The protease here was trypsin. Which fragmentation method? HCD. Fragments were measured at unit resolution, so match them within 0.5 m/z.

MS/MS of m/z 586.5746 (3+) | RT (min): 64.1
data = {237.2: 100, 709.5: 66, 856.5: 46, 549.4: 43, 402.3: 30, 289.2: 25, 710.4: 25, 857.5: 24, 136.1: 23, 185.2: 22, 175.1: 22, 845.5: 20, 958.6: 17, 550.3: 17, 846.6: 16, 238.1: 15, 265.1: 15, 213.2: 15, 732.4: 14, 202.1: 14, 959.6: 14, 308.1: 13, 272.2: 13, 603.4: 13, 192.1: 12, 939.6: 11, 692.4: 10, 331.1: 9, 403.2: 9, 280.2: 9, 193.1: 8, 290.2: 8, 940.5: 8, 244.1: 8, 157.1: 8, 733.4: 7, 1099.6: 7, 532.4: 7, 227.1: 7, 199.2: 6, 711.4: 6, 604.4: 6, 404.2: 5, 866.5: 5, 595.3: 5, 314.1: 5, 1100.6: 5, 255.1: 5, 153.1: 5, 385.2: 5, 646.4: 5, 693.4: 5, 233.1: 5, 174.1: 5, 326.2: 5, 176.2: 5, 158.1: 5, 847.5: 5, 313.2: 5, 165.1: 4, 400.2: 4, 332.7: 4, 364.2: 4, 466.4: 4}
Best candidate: TYSNEC(cam)M(ox)FC(cam)FLNR
Probability correct: 98%
Formula: C74H108N20O24S3 | Matched intensity: 59% | Backbone bonds with an ion: 9 of 12 | Order taken from the database: T1-Y2, S3-N4, C6-M7
Explained peaks: {"y(1)": 175.1, "y(2)": 289.2, "y(3)": 402.3, "y(3)++": 202.1, "y(4)": 549.4, "y(5)": 709.5, "y(6)": 856.5, "b(2)": 265.1, "b(4)": 466.4, "b(5)": 595.3, "y(1)-H2O": 157.1, "y(2)-NH3": 272.2, "y(3)-NH3": 385.2, "y(4)-NH3": 532.4, "y(5)-NH3": 692.4, "a(2)": 237.2, "immonium Y": 136.1, "y(3) 13C": 403.2, "y(4) 13C": 550.3, "y(5)-NH3 13C": 693.4, "y(5) 13C": 710.4, "y(6) 13C": 857.5}